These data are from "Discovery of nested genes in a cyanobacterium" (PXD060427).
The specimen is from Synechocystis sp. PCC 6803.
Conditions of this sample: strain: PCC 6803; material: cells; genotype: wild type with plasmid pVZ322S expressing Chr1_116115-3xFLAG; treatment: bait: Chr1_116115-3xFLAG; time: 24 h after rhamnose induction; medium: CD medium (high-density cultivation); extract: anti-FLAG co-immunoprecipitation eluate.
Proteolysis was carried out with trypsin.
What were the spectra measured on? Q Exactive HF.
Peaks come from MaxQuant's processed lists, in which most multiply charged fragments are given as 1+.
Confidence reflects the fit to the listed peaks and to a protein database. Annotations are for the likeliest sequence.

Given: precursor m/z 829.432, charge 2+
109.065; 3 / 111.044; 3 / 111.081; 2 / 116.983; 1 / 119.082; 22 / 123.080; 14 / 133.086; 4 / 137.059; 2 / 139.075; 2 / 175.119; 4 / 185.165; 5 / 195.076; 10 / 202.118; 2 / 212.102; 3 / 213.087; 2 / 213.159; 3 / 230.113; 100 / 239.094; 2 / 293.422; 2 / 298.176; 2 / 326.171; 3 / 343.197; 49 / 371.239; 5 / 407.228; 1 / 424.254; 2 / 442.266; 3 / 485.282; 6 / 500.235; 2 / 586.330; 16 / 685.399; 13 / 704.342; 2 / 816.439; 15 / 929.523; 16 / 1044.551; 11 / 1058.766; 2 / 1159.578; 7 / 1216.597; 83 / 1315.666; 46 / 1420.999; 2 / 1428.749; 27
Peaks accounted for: 175.119 y1, 371.239 y3, 485.282 y4, 586.330 y5, 685.399 y6, 816.439 y7, 929.523 y8, 1044.551 y9, 1159.578 y10, 1216.597 y11, 1315.666 y12, 1428.749 y13, 230.113 b2, 343.197 b3, 442.266 b4, 212.102 b2-H2O, 213.087 b2-NH3, 326.171 b3-NH3, 424.254 b4-H2O, 202.118 a2, 185.165 int. LV-CO, 213.159 int. LV
Rank 1: TQLVGDDLMVTNPVR, high
Modifications: none | Molecular formula: C70H120N20O24S | Monoisotopic mass: 1656.8505 Da | Share of listed intensity explained: 85% | Backbone bonds with an ion: 12 of 14 | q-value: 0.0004 | Protein match: Enolase (eno, P77972) | Organism: Synechocystis sp. | Precursor neutral mass: 1656.849 Da | Order not shown by the fragments: T1-Q2, P13-V14